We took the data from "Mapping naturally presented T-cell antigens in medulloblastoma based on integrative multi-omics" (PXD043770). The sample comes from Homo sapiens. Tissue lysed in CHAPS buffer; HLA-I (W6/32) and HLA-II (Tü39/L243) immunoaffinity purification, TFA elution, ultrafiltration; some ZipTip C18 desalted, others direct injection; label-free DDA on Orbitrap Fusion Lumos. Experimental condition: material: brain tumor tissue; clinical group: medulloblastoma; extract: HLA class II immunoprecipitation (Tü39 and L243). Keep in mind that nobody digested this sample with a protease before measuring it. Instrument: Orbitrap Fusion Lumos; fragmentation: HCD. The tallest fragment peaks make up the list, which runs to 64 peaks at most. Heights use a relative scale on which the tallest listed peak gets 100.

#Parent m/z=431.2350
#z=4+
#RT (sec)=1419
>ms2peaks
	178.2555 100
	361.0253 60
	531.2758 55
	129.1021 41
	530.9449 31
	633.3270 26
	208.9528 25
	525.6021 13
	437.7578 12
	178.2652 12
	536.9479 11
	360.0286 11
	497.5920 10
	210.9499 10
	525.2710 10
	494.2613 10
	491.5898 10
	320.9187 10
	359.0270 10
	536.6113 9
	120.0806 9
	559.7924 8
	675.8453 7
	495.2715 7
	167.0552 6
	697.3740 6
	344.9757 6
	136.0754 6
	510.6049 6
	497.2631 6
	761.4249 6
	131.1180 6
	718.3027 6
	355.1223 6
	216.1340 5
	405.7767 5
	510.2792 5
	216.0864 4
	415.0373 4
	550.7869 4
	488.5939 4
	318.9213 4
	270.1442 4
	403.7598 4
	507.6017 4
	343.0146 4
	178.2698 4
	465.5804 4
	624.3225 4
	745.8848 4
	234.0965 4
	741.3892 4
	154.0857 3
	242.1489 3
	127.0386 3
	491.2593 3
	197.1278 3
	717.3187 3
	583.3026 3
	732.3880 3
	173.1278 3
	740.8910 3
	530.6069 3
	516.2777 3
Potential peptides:
1. IQSKFEDLNKRKDT (0.99)
Modified residues: none; Chemical formula: C74H124N22O25; Bond coverage: 8 of 13; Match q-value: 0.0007; Protein match: Guanine nucleotide-binding protein G(i) subunit alpha-2 (GNAI2, P04899); Residues: 304-317; Protein's organism: Homo sapiens; Observed mass: 1720.911 Da; Residues whose order the peaks leave open: N9-T14
Explained peaks:
633.33	y_10^2+
437.76	y_7^2+
536.95	y_13^3+
494.26	y_12^3+
120.08	imm(F)
559.79	y_9^2+
495.27	y_8^2+
697.37	y_11^2+
761.42	y_6
550.79	y_9-H2O^2+
624.32	y_10-H2O^2+
741.39	y_12^2+ 13C
242.15	b_2
740.89	y_12^2+